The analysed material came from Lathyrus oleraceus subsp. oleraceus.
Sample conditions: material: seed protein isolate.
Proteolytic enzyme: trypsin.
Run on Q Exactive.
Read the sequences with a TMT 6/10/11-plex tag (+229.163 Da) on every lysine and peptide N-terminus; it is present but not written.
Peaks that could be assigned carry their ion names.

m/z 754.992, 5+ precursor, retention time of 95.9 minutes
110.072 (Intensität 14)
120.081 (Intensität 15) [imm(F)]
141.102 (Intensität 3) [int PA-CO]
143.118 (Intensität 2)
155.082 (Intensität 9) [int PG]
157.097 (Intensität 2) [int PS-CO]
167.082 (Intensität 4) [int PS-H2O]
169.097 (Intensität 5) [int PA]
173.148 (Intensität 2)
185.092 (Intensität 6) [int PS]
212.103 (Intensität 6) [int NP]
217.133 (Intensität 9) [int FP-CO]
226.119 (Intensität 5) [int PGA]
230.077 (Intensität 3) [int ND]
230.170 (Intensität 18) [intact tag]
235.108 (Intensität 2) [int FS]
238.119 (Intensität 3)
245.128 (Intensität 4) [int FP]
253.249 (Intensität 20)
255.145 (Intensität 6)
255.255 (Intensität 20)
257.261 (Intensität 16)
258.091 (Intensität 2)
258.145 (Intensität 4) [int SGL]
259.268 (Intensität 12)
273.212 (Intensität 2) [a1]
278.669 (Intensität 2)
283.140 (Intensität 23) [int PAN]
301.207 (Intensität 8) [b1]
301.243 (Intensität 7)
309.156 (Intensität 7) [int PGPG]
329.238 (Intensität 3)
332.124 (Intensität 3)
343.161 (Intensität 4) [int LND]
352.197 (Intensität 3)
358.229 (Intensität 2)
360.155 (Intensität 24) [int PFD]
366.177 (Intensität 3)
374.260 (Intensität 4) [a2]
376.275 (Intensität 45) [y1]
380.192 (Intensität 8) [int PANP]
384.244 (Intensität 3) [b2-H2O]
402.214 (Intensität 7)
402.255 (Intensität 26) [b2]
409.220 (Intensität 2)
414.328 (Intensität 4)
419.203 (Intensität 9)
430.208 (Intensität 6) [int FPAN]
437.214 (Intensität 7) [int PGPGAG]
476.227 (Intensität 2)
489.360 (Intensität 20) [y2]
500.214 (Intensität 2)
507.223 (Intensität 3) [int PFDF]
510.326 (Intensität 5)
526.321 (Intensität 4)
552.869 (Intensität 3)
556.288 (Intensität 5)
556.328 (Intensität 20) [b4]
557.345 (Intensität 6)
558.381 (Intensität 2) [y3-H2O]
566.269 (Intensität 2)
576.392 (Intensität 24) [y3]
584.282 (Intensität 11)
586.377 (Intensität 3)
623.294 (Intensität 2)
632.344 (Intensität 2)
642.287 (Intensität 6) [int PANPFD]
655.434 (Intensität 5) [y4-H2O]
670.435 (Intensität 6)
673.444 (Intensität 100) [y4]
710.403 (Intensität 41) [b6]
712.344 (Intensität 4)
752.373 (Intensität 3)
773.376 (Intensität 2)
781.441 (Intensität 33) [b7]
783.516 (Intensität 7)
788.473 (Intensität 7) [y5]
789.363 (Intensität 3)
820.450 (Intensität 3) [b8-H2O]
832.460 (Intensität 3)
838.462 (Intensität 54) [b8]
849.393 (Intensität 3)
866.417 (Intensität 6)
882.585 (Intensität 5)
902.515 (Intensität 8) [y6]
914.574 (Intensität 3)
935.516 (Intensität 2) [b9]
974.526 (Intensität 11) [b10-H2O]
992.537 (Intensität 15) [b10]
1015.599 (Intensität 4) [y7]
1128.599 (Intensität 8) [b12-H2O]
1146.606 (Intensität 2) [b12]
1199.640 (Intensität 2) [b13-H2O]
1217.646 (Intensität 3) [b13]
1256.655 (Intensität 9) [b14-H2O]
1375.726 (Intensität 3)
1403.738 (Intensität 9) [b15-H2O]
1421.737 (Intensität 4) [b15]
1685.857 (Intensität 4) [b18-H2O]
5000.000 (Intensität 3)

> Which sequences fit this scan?
  ATPGPGAGPGPGAGFPANPFDFSAMSGLLNDPSIK | firm